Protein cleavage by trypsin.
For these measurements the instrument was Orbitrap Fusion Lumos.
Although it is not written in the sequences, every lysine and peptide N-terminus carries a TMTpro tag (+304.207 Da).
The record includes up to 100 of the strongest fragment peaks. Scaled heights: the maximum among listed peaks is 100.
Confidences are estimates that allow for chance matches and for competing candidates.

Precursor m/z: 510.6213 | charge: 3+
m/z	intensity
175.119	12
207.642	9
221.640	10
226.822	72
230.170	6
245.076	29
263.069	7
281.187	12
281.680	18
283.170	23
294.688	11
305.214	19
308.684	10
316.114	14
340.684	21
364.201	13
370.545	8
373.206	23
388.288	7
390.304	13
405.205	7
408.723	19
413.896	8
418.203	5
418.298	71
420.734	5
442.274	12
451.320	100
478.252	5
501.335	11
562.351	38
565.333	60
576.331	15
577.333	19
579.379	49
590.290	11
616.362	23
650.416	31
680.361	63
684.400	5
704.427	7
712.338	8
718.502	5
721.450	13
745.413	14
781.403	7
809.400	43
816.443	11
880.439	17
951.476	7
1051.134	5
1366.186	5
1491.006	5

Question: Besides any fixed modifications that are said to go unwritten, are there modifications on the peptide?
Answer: Yes. To be listed: oxidation on M2.

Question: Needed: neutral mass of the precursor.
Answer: 1528.842 Da, calculated as (m/z − 1.00728) × 3.

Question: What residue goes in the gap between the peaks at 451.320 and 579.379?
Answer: A gap of 128.059 fits glutamine (Q), residue mass 128.059.

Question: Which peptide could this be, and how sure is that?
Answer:
1) LM[Oxidation]DEAAQK (0.99)

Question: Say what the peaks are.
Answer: y1 451.320 | b1 418.298 | b3 680.361 | b2 565.333 | y2 579.379 | b4 809.400 | y2-NH3 562.351 | y3 650.416 | internal DE 245.076 | b3-CH4SO 616.362 | whole tag 305.214 | y2-NH3^2+ 281.680 | b5 880.439 | internal DEA 316.114 | y4 721.450 | a1 390.304 | b2-CH4SO 501.335 | b5-CH4SO 816.443 | a4 781.403 | y4-NH3 704.427 | b6 951.476 | internal M[Oxidation]D 263.069

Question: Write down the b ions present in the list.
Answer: b1, b2, b3, b4, b5 and b6.

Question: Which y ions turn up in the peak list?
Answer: y1, y2, y3 and y4.